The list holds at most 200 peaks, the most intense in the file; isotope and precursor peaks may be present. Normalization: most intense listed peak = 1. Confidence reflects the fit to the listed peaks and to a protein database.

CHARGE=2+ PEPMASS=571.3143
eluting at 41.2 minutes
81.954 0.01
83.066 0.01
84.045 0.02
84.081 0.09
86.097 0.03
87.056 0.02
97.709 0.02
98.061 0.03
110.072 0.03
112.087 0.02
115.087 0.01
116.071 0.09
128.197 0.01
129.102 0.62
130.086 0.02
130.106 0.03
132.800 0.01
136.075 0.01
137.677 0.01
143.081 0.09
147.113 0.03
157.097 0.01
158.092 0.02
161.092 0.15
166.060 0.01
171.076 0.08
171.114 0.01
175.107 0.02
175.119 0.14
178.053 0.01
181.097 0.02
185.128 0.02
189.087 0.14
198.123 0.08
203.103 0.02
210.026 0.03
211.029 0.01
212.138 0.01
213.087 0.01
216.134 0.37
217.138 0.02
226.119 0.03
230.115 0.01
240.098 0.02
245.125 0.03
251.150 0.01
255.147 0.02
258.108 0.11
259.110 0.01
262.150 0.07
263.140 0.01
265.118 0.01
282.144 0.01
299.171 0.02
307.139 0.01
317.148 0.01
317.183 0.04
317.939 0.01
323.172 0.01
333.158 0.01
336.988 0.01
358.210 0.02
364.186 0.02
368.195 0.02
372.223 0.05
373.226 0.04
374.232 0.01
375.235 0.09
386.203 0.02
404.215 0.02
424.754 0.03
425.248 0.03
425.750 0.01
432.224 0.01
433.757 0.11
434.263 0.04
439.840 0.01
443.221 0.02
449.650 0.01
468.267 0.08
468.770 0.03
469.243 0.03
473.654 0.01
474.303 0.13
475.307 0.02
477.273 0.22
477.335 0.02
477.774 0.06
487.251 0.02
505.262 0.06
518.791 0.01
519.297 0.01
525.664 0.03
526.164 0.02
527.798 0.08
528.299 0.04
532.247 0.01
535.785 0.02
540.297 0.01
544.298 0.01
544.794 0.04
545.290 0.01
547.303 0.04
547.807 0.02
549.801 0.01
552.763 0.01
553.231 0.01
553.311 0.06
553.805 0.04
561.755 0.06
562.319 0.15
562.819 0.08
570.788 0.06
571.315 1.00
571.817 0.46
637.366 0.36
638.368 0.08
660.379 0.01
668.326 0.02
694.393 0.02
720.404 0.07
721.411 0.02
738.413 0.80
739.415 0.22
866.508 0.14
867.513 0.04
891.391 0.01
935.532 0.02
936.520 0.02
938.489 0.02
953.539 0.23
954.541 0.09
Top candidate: STSKTYVISR
P(correct): 0.99
Modifications: none | Elemental formula: C49H84N14O17 | Share of listed intensity explained: 72% | Bonds covered: 9 of 9 | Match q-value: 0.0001 | Measured neutral mass: 1140.614 Da
Assignments: 84.081 -> imm K-NH3, 86.097 -> imm L/I, 112.087 -> imm R-NH3, 136.075 -> imm Y, 158.092 -> y1-NH3, 161.092 -> a2, 171.076 -> b2-H2O, 175.119 -> y1, 189.087 -> b2, 198.123 -> int SK-H2O, 216.134 -> int SK, 217.138 -> int SK+i, 245.125 -> y2-NH3, 258.108 -> b3-H2O, 259.110 -> b3-H2O+i, 262.150 -> y2, 263.140 -> int YV, 265.118 -> int TY, 299.171 -> int TSK-H2O, 317.183 -> int TSK, 358.210 -> y3-NH3, 364.186 -> int TYV, 375.235 -> y3, 386.203 -> b4-H2O, 404.215 -> b4, 424.754 -> y7-H2O²⁺, 425.248 -> y7-NH3²⁺, 425.750 -> y7-NH3²⁺+i, 432.224 -> b8-NH3²⁺, 433.757 -> y7²⁺, 434.263 -> y7²⁺+i, 468.267 -> y8-H2O²⁺, 468.770 -> y8-H2O²⁺+i, 474.303 -> y4, 475.307 -> y4+i, 477.273 -> y8²⁺, 477.774 -> y8²⁺+i, 487.251 -> b5-H2O, 505.262 -> b5, 518.791 -> y9-H2O²⁺, 519.297 -> y9-H2O²⁺+i, 527.798 -> y9²⁺, 528.299 -> y9²⁺+i, 571.315 -> precursor²⁺, 571.817 -> precursor²⁺+i, 637.366 -> y5, 638.368 -> y5+i, 668.326 -> b6, 720.404 -> y6-H2O, 721.411 -> y6-H2O+i, 738.413 -> y6, 739.415 -> y6+i, 866.508 -> y7, 867.513 -> y7+i, 935.532 -> y8-H2O, 936.520 -> y8-NH3, 953.539 -> y8, 954.541 -> y8+i

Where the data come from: The study's record names Homo sapiens and Mus musculus. Cleavage enzyme: trypsin. Tandem mass spectra were obtained on Q Exactive.